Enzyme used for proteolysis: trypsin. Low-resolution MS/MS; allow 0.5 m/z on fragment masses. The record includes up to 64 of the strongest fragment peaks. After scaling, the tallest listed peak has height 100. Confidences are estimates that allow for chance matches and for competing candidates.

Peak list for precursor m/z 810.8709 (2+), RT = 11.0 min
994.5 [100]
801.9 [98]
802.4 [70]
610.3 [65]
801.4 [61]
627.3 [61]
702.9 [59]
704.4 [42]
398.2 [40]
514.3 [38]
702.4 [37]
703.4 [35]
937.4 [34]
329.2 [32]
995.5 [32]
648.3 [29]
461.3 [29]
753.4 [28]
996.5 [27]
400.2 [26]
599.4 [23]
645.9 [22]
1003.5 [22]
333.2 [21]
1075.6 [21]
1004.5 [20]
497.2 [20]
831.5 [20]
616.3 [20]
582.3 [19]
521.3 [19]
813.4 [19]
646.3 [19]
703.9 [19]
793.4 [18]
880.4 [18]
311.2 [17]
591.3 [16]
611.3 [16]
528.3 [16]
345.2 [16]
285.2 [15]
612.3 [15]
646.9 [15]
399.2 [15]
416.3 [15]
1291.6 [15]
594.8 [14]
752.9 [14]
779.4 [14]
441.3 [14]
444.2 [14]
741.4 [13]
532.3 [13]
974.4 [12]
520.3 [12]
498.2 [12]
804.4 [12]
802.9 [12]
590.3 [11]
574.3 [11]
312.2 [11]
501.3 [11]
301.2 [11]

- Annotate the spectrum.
  520.3 -> y5+; 648.3 -> y6+ +Q; 779.4 -> y7+ +M; 880.4 -> y8+ +T; 937.4 -> y9+ +G; 994.5 -> y10+ +G; 704.4 -> y14++; 285.2 -> b4+; 400.2 -> b5+ +D; 514.3 -> b6+ +N; 627.3 -> b7+ +I; 741.4 -> b9+ +GG; 301.2 -> y3-H2O+; 497.2 -> b6-NH3+; 610.3 -> b7-NH3+; 599.4 -> a7+; 801.9 -> precursor-H2O++; 995.5 -> y10+ 13C

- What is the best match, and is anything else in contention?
  GGVADNIGGTMQNSGSR (0.99)